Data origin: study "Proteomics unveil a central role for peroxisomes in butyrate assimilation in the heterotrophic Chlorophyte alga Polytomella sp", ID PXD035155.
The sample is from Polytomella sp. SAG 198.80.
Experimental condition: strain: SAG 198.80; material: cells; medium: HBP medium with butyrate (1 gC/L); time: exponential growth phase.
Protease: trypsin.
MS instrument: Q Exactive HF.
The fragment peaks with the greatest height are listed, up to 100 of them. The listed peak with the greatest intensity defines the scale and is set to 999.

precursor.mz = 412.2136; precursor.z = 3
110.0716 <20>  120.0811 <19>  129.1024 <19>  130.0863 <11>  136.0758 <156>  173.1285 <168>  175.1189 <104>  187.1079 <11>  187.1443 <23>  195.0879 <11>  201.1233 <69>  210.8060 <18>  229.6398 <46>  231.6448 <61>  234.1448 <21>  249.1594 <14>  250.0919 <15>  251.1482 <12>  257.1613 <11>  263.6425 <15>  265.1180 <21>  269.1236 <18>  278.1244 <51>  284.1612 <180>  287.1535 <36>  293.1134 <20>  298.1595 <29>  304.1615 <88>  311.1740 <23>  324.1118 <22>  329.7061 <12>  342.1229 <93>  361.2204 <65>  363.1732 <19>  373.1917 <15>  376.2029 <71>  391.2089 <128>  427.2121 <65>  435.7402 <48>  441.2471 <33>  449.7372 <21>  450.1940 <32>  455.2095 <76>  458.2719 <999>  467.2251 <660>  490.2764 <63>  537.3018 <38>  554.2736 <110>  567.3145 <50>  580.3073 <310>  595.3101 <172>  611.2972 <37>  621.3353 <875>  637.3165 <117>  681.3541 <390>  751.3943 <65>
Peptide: M[Oxidation]GHLVTLYER, probability 99%
Mods: oxidation on M1
Calculated monoisotopic mass: 1233.6176 Da
Cleavages seen: 7 of 9
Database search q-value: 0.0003
Stretches of unproven order: M1-H3
Labelled peaks: 110.0716 immonium H | 136.0758 immonium Y | 175.1189 y1 | 278.1244 b3-CH4SO | 304.1615 y2 | 324.1118 b3-H2O | 342.1229 b3 | 391.2089 b4-CH4SO | 427.2121 a4 | 450.1940 y3-NH3 | 455.2095 b4 | 467.2251 y3 | 490.2764 b5-CH4SO | 554.2736 b5 | 580.3073 y4 | 637.3165 b6-H2O | 681.3541 y5